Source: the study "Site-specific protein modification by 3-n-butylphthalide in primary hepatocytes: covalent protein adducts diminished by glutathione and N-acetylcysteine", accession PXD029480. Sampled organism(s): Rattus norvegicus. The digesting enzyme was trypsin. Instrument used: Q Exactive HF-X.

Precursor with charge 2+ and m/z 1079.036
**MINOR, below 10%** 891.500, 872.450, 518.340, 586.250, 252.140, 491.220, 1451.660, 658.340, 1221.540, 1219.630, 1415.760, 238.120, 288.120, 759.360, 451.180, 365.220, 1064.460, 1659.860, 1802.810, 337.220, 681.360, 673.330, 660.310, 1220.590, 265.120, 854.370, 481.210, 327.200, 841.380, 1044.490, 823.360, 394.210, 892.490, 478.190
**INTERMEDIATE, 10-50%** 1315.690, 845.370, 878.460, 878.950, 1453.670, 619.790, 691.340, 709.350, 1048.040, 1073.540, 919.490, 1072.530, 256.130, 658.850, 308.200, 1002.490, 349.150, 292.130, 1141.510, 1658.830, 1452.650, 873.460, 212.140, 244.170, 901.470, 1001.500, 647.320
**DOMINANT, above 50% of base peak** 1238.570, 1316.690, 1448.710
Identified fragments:
y13 1238.570
y15 1448.710
y9 845.370
y18²⁺ 878.460
y13²⁺ 619.790
b8-H2O 691.340
b8 709.350
b10 919.490
internal TGP 256.130
y12 1141.510
y17 1658.830
b10-H2O 901.470
y5 491.220
y13-NH3 1221.540
internal TGP-H2O 238.120
internal EGT 288.120
internal GPPL 365.220
a8 681.360
b6-H2O 481.210
y11 1044.490
internal PPAQ 394.210
Match: GEGTGPPLPLPPAQPGAESGGDR
Conf.: fairly high, 90%
Also possible: -
Formula: C92H145N27O33 | Calculated mass: 2156.0498 Da | Explained intensity: 45% | Source protein: ATPase family AAA domain-containing protein 3A (Atad3a, Q3KRE0) | Protein positions: 12-34 | Measured neutral mass: 2156.057 Da | Order taken from the database: G1-G5, P7-L8, P9-L10, A13-Q14, P15-E18, S19-R23